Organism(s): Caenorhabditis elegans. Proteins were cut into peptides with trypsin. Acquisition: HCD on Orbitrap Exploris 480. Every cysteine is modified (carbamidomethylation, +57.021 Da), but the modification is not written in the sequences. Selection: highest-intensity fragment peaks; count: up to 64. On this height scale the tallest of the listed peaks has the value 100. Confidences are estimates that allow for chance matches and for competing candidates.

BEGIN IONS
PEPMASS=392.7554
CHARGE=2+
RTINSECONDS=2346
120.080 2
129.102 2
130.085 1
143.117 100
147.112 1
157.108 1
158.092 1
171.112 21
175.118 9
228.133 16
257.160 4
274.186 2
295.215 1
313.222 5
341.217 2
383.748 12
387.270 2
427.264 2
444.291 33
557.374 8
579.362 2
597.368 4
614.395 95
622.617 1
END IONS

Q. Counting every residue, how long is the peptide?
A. It contains 8 residues.

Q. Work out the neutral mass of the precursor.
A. 783.496 Da, the result of (m/z minus 1.00728) times 2.

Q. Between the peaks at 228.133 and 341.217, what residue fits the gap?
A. Peak-to-peak difference 113.084; matches leucine or isoleucine (L/I), residue mass 113.084.

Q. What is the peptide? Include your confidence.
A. GIGLGLVR
P(correct): 0.95
Alternatives: none found

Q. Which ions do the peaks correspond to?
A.
a2 143.117
y1-H2O 157.108
y1-NH3 158.092
b2 171.112
y1 175.118
b3 228.133
y2-NH3 257.160
y2 274.186
a4 313.222
b4 341.217
precursor-H2O^2+ 383.748
y3 387.270
y4-NH3 427.264
y4 444.291
y5 557.374
y6-NH3 597.368
y6 614.395

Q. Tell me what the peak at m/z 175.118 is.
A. m/z 175.118 = y1; the last residue (R), charge 1+.

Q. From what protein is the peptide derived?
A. NAD(P)-binding protein (dhs-12, G5EG13), residues 14 to 21 (shared; other genes: 1).